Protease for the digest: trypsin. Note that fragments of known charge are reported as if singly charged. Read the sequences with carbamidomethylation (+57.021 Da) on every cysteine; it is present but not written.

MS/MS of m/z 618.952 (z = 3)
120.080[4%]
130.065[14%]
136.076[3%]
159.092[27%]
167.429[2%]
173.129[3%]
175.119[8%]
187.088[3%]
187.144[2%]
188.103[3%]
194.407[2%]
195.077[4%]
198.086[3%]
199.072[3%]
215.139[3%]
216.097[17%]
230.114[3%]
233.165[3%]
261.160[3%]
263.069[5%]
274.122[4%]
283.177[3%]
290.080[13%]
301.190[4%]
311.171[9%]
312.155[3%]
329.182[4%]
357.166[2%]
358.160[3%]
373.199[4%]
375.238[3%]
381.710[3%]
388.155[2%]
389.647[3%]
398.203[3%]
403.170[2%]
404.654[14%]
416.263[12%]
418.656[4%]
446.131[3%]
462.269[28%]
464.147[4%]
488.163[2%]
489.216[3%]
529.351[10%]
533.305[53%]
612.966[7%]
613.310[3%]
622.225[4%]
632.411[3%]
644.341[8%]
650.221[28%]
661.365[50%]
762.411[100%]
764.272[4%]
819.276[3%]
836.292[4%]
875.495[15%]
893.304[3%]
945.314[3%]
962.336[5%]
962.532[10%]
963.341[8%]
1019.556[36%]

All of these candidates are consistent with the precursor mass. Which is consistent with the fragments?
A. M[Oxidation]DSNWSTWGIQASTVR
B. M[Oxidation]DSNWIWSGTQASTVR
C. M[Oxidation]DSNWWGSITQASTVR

Candidate C.

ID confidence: 0.99
Peak annotations: {"imm. W": 159.092, "y1": 175.119, "int. IT-28": 187.144, "b2-64": 199.072, "int. IT": 215.139, "int. TQ": 230.114, "b2": 263.069, "y7-17^2": 373.199, "y3": 375.238, "y7^2": 381.710, "b4-18": 446.131, "y4": 462.269, "b4": 464.147, "y5": 533.305, "y6-17": 644.341, "b5": 650.221, "y6": 661.365, "y7": 762.411, "b6-17": 819.276, "b6": 836.292, "y8": 875.495, "b8-18": 962.336, "y9": 962.532, "b8-17": 963.341, "y10": 1019.556}